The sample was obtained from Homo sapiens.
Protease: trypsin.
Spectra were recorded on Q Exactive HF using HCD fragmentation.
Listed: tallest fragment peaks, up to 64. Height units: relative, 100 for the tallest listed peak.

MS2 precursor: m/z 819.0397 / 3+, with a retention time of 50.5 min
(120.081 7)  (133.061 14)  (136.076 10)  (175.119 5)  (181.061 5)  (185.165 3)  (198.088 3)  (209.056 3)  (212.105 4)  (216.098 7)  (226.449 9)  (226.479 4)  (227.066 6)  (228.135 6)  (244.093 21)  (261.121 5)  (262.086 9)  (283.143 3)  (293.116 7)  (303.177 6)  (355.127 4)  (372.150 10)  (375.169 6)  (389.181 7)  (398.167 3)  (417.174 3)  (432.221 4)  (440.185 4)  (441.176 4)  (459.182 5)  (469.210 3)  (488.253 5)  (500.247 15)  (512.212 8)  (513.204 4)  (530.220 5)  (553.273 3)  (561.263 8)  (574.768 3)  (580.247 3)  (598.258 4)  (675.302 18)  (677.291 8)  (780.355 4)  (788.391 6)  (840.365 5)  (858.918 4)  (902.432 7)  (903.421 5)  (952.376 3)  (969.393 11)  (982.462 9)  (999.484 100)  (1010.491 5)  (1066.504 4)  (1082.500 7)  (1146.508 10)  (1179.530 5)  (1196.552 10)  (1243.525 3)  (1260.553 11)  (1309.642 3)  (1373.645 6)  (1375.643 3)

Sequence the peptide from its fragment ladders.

The 3+ precursor ion, m/z 819.0397, has neutral mass 2454.097 Da.

y ladder from the C-terminus, baseline water + proton = 19.018:
y1 175.119: +156.101 = R
y2 303.177: +128.058 = Q
y3 432.221: +129.044 = E
y4 561.263: +129.042 = E
y5 675.302: +114.039 = N
y6 788.391: +113.089 = L/I
y7 902.432: +114.041 = N
y8 999.484: +97.052 = P
y9 1146.508: +147.024 = M(+15.99)
y10 1260.553: +114.045 = N
y11 1373.645: +113.092 = L/I
Beyond the last y ion, up to the whole peptide (MH+): 1081.46 = a stretch of undetermined residues

Take a proton (1.007) as the start and read the b series from the N-terminus:
b2 244.093: +243.086 = a gap, perhaps D + Q, or E + N, or G + W
b3 372.150: +128.057 = Q
b4 459.182: +87.032 = S
b5 530.220: +71.038 = A
b6 677.291: +147.071 = F
b8 969.393: +292.102 = a gap, perhaps E + Y

The complement of y 1373.645 lies 113.07 from b 969.393: L/I

Together the steps give <gap 243.086>QSAF<gap 292.102>LLNM[Oxidation]PNLNEEQR, with each open stretch written as its mass. Mass does not tell L from I, so L stands for either.

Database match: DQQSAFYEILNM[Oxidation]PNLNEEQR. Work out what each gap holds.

The gap of 243.086 is DQ, calculated 243.086.
The gap of 292.102 is YE, calculated 292.106.
Peptide mass: 2454.112 Da (calculated).

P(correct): 0.90
Assignments:
120.081: F immonium
136.076: Y immonium
175.119: y1
212.105: int(PN)
216.098: a2
227.066: b2-NH3
228.135: int(LN)
244.093: b2
262.086: int(NM[Oxidation])
293.116: int(YE)
303.177: y2
355.127: b3-NH3
372.150: b3
375.169: int(LNM[Oxidation])
432.221: y3
441.176: b4-H2O
459.182: b4
469.210: int(SAFY)
488.253: int(ILNM[Oxidation])
500.247: y8^2
512.212: b5-H2O
530.220: b5
561.263: y4
675.302: y5
677.291: b6
788.391: y6
902.432: y7
952.376: b8-NH3
969.393: b8
982.462: y8-NH3
999.484: y8
1146.508: y9
1243.525: y10-NH3
1260.553: y10
1309.642: y11-CH4SO
1373.645: y11